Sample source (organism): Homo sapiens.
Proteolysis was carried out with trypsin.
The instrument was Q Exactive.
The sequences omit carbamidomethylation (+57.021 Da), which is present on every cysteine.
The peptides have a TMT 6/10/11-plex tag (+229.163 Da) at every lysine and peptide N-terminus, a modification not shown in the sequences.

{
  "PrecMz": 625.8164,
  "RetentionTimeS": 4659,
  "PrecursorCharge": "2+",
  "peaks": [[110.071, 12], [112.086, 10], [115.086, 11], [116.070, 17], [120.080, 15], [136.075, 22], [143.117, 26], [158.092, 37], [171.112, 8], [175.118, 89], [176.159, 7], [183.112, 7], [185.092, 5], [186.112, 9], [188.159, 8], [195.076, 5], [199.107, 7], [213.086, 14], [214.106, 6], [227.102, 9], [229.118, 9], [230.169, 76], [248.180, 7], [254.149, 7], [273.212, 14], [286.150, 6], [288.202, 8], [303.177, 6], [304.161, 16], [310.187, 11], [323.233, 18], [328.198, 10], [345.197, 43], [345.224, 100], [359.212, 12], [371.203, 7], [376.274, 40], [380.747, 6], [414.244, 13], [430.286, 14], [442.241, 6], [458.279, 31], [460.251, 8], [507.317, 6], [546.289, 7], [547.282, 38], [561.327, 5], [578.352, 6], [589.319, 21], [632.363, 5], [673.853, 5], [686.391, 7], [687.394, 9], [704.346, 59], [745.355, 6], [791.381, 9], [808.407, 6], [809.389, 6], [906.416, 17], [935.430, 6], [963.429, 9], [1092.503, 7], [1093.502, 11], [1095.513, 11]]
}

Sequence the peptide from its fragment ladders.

Precursor: m/z 625.8164; charge: 2+; neutral mass: 1249.618 Da.

y ladder as read from the C-terminus, with water plus a proton (19.018) as the base:
y1 175.118: +156.100 = R
y2 288.202: +113.084 = L/I
y3 345.224: +57.022 = G
y4 460.251: +115.027 = perhaps D
y5 547.282: +87.031 = S
Difference between MH+ and the last y ion: 703.34 = a gap, left open

With a proton (1.007) as the starting point, the b ladder from the N-terminus reads:
b1 345.197: +344.190 = D with the terminal +229.16
b2 458.279: +113.082 = L/I
b3 589.319: +131.040 = M
b4 704.346: +115.027 = D
b5 791.381: +87.035 = S
b7 963.429: +172.048 = perhaps D + G (order unknown)
Last b -> MH+ - H2O (whole peptide): 269.19 = perhaps L/I + R (order unknown)

The steps fix DLMDS[115.027]GLR, where a mass stands for residues that they leave open. Any L could be I.

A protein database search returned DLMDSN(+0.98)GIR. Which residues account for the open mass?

Gap 115.027 -> N(+0.98) (115.027)
Its calculated mass is 1249.618 Da, and the precursor gives 1249.618.

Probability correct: 99%
Ions assigned: R-NH3 immonium at 112.09; internal GI-CO at 143.12; y1-NH3 at 158.09; internal GI at 171.11; y1 at 175.12; intact tag at 230.17; y2 at 288.20; y3-NH3 at 328.20; b1 at 345.20; y3 at 345.22; a2 at 430.29; y4-H2O at 442.24; b2 at 458.28; y4 at 460.25; y5 at 547.28; a3 at 561.33; b3 at 589.32; b4 at 704.35; b5 at 791.38; a7 at 935.43; b7 at 963.43